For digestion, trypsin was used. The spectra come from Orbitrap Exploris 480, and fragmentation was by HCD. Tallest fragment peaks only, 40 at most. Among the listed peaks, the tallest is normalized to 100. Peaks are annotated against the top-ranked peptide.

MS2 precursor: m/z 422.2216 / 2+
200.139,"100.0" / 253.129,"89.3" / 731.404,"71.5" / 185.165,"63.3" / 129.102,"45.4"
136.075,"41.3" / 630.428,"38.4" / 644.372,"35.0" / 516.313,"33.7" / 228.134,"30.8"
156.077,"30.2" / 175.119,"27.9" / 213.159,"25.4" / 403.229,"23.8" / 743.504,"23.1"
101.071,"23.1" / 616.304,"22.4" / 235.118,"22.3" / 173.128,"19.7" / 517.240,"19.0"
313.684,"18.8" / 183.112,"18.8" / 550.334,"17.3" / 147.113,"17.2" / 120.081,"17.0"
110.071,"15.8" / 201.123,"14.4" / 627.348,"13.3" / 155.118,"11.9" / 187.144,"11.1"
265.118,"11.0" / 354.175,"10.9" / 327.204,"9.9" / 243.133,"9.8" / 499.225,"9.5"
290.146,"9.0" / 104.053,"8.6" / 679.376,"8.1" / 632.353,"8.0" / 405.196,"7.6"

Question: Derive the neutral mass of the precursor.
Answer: M = (m/z − 1.00728) × 2 = 842.429 Da.

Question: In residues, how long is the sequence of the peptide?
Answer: The peptide has 7 residues.

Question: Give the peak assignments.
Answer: 156.08 is y1+; 253.13 is y2+; 354.18 is y3+; 517.24 is y4+; 616.30 is y5+; 228.13 is b2+; 327.20 is b3+; 235.12 is y2-H2O+; 499.23 is y4-H2O+; 200.14 is a2+; 110.07 is H immonium; 136.08 is Y immonium

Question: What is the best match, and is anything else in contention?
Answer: NLVYTPH
Estimated confidence: 98%
Other candidates: none

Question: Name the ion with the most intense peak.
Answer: For m/z 200.139, the assignment is a2+: the first 2 residues (NL), charge 1+, minus CO.

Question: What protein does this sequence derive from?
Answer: Large ribosomal subunit protein bL25 (rplY, Q89YZ1, Bacteroides thetaiotaomicron), residues 55 to 61; the same sequence is also encoded elsewhere (other genes: 2).

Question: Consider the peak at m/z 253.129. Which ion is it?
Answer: The ion observed at m/z 253.129 is y2+. It represents the last 2 residues (PH), charge 1+.